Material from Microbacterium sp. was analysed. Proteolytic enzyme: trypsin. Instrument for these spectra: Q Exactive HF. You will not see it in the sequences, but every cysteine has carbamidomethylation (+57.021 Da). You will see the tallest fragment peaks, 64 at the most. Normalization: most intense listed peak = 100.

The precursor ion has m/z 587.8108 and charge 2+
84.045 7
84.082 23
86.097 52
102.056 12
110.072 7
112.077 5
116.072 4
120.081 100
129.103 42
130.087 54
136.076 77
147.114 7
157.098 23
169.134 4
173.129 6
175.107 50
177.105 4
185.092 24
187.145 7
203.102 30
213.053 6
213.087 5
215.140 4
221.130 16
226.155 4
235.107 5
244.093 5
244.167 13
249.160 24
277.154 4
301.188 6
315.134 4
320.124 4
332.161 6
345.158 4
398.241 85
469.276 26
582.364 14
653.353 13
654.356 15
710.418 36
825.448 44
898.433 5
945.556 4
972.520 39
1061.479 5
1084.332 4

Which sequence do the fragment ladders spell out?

For precursor m/z 587.8108 and charge 2+: neutral mass 1173.607 Da.

With water plus a proton (19.018) as the starting point, the y ladder from the C-terminus reads:
y1 147.114: +128.096 = K
y2 244.167: +97.053 = P
y3 301.188: +57.021 = G
y4 398.241: +97.053 = P
y5 469.276: +71.035 = A
y6 582.364: +113.088 = L/I
y 710.418: +128.054 = a gap that could be Q, or A + G
y 825.448: +115.030 = D
y 972.520: +147.072 = F
Remaining mass between the last y ion and MH+: 202.09 = a gap that could be A + M, or T + T

Putting the steps together: [202.09]FD[128.054]LAPGPK. This is not a full sequence. L stands for leucine or isoleucine, which have the same mass.

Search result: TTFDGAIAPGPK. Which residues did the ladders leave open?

202.09: TT, 202.095 by calculation
128.054: GA, 128.059 by calculation
The peptide's calculated mass is 1173.603 Da.

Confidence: high
Peak assignments:
120.081 imm F
398.241 y4
130.087 y1-17
86.097 imm L/I
175.107 a2
825.448 y9
129.103 y1-18
972.520 y10
710.418 y8
203.102 b2
469.276 y5
185.092 b2-18
84.082 imm K-17
582.364 y6
244.167 y2
147.114 y1
332.161 b3-18
301.188 y3
244.093 internal-DGA
320.124 internal-FDG
226.155 y2-18